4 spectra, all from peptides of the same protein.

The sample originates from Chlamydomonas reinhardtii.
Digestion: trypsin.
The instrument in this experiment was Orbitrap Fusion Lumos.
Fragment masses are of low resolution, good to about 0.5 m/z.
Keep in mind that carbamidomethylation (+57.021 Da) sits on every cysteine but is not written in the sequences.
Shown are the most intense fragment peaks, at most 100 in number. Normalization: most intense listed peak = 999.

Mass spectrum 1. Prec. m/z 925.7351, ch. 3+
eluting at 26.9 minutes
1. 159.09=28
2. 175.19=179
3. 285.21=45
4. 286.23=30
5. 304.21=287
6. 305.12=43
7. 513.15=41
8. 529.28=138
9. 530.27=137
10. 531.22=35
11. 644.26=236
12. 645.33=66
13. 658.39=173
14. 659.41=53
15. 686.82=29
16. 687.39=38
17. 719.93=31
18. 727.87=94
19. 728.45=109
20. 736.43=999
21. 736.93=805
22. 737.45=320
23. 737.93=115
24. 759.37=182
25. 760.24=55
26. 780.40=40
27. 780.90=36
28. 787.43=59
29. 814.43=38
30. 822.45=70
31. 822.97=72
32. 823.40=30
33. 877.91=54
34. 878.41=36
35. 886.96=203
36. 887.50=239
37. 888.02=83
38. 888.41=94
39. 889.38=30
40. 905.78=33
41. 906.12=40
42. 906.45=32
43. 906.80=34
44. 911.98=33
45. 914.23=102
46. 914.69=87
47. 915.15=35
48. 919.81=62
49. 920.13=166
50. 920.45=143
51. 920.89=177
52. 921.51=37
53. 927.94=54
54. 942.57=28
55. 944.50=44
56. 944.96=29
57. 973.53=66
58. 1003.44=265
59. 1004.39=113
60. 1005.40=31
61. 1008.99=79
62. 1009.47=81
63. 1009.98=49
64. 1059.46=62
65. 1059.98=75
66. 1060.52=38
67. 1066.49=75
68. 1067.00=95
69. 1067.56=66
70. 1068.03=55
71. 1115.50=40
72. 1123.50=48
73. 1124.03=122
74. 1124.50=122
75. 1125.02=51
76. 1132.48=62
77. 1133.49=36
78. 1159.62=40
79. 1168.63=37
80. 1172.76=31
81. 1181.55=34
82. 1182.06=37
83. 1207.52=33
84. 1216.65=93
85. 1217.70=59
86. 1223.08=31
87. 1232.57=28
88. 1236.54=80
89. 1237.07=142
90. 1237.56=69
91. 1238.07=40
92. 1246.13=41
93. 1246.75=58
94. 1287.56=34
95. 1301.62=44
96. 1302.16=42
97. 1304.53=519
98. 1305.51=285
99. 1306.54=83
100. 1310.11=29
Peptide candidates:
1. GAREDDDEDEGDVRGWWEKPEER - 0.99
Annotation: imm. W at 159.09; y1 at 175.19; b3 at 285.21; y2 at 304.21; b5 at 529.28; y4 at 530.27; y4 iso1 at 531.22; b6 at 644.26; b6 iso1 at 645.33; y5 at 658.39; y5 iso1 at 659.41; y11-NH3 2+ or y11-H2O 2+ at 727.87; y11 2+ at 736.43; b7 at 759.37; b7 iso1 at 760.24; b14 2+ at 780.40; y6 at 787.43; y13 2+ at 822.45; y14 2+ at 886.96; precursor-H2O 3+ at 920.13; y15 2+ at 944.50; y7 at 973.53; b9 at 1003.44; b9 iso1 at 1004.39; y16 2+ at 1008.99; b18 2+ at 1059.46; y17 2+ at 1066.49; b19 2+ at 1123.50; b10 at 1132.48; b10 iso1 at 1133.49; y8 at 1159.62; y19 2+ at 1181.55; y9 at 1216.65; y9 iso1 at 1217.70; b21 2+ at 1236.54; y20 2+ at 1246.13; b12 at 1304.53; b12 iso1 at 1305.51

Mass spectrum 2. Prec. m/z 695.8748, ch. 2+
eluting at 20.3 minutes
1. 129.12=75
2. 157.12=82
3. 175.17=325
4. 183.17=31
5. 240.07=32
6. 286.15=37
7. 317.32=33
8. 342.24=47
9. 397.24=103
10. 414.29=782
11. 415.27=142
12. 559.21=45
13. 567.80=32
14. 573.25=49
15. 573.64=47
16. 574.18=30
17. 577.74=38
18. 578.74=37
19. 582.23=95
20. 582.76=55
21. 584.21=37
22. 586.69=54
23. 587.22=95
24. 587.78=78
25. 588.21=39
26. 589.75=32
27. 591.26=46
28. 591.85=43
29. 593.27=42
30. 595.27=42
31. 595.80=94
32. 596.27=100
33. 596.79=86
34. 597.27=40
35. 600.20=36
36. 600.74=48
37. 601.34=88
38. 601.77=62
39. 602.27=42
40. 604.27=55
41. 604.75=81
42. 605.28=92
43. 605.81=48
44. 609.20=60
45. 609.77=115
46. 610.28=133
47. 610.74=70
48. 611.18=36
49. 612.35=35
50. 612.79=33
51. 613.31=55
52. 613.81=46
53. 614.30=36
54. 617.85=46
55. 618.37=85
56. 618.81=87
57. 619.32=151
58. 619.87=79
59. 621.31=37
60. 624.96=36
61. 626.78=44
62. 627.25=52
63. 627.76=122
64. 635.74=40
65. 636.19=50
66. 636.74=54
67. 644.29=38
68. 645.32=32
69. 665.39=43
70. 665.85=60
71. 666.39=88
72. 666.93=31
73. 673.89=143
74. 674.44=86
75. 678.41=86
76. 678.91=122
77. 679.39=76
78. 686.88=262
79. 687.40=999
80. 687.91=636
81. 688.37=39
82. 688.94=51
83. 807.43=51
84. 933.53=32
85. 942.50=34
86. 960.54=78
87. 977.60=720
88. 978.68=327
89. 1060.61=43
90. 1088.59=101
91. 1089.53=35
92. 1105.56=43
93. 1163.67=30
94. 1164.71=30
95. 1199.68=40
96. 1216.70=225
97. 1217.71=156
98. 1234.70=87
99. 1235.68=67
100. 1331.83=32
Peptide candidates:
1. RAADGITSSTQKR - 0.99
Annotation: a1 at 129.12; y1-H2O at 157.12; y1 at 175.17; b4-NH3 at 397.24; b4 at 414.29; b4 iso1 at 415.27; y11 2+ at 582.23; y5-H2O at 601.34; y12 2+ at 617.85; y5 at 619.32; precursor-H2O 2+ at 686.88; y7 at 807.43; b10-H2O at 942.50; y9 at 977.60; y9 iso1 at 978.68; a11 at 1060.61; b11 at 1088.59; b11 iso1 at 1089.53; y11 at 1163.67; b12-NH3 at 1199.68; b12 at 1216.70; y12 at 1234.70; y12 iso1 at 1235.68

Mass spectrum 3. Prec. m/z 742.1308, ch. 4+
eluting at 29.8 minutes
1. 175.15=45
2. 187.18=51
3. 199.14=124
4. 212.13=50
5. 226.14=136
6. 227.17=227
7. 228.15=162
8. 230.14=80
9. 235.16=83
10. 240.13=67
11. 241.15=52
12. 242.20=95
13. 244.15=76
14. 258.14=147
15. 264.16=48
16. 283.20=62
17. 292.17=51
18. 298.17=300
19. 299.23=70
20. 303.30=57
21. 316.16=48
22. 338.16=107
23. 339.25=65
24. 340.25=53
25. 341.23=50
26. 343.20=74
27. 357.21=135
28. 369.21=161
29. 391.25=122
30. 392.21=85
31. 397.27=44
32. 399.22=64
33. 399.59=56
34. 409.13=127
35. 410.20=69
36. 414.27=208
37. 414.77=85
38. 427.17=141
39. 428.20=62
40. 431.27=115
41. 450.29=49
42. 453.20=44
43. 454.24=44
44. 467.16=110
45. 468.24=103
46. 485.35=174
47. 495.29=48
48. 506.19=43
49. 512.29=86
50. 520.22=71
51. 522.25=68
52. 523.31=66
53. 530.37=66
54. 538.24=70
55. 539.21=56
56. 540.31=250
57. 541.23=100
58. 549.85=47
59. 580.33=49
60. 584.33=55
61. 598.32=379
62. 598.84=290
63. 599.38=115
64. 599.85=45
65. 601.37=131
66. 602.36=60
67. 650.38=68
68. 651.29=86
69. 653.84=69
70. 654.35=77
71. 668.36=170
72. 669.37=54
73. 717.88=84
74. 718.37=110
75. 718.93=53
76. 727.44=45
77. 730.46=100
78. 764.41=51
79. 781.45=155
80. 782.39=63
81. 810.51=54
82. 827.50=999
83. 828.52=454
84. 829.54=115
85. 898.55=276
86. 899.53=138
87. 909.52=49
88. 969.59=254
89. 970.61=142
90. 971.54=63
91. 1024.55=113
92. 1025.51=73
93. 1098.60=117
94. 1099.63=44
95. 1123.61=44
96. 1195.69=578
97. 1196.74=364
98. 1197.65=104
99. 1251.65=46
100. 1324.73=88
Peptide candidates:
1. SGGPQIQIQDVQYVQEPEAAPEAVKQR - 0.99
Annotation: y1 at 175.15; y2 at 303.30; b8 2+ at 391.25; a5 at 399.22; b5-H2O at 409.13; y3-NH3 or y7 2+ at 414.27; b5 at 427.17; y3 at 431.27; y9 2+ or y13 3+ at 485.35; b6-H2O at 522.25; y4 at 530.37; b6 at 540.31; b6 iso1 at 541.23; y10 2+ at 549.85; y5-NH3 at 584.33; y11 2+ at 598.32; y5 at 601.37; y5 iso1 at 602.36; b7-H2O at 650.38; b7-NH3 at 651.29; b7 at 668.36; b7 iso1 at 669.37; y13-H2O 2+ at 717.88; y6 at 730.46; b8-NH3 at 764.41; b8 at 781.45; b8 iso1 at 782.39; y7-NH3 at 810.51; y7 at 827.50; y7 iso1 at 828.52; y8 at 898.55; y8 iso1 at 899.53; b9 at 909.52; y9 at 969.59; y9 iso1 at 970.61; b10 at 1024.55; y10 at 1098.60; y10 iso1 at 1099.63; b11 at 1123.61; y11 at 1195.69; y11 iso1 at 1196.74; b12 at 1251.65; y12 at 1324.73

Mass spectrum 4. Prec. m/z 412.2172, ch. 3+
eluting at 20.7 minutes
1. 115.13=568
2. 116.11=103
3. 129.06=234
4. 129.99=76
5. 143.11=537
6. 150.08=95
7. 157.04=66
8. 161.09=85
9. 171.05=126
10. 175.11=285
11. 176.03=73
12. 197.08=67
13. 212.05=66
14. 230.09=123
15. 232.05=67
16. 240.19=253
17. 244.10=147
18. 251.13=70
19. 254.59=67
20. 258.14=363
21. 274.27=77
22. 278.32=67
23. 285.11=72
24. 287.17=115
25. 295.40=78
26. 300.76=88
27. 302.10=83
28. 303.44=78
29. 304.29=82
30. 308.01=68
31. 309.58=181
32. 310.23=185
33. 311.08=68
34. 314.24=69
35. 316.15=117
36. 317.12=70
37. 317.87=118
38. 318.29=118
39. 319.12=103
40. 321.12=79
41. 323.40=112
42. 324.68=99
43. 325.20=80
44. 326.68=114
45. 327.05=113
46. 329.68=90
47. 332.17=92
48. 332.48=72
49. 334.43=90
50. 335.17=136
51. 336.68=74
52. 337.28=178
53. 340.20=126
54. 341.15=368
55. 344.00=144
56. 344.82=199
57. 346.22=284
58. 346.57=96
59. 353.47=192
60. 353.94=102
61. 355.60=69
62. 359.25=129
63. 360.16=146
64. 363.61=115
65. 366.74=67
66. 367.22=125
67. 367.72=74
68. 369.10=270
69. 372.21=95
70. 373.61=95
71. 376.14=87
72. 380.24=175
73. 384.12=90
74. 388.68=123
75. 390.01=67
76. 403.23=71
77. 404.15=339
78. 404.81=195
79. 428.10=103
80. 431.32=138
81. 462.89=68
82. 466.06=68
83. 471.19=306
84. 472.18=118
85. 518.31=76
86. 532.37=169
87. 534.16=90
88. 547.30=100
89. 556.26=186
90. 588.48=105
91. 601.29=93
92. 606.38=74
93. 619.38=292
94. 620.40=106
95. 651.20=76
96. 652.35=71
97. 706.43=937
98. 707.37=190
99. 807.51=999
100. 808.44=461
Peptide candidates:
1. AADGITSSTQKR - 0.99
Annotation: a2 at 115.13; b2 at 143.11; y1 at 175.11; a3 at 230.09; b3 at 258.14; y6 2+ at 353.94; y7 2+ at 404.15; y3 at 431.32; y4 at 532.37; y5 at 619.38; y5 iso1 at 620.40; y6 at 706.43; y6 iso1 at 707.37; y7 at 807.51; y7 iso1 at 808.44

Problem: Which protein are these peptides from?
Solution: Ocp3 (OCP3, B0F9V8).

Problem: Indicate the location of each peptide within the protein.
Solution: GAREDDDEDEGDVRGWWEKPEER (125-147), RAADGITSSTQKR (321-333), AADGITSSTQKR (322-333), SGGPQIQIQDVQYVQEPEAAPEAVKQR (437-463).

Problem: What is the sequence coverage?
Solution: 63/512 residues (12%).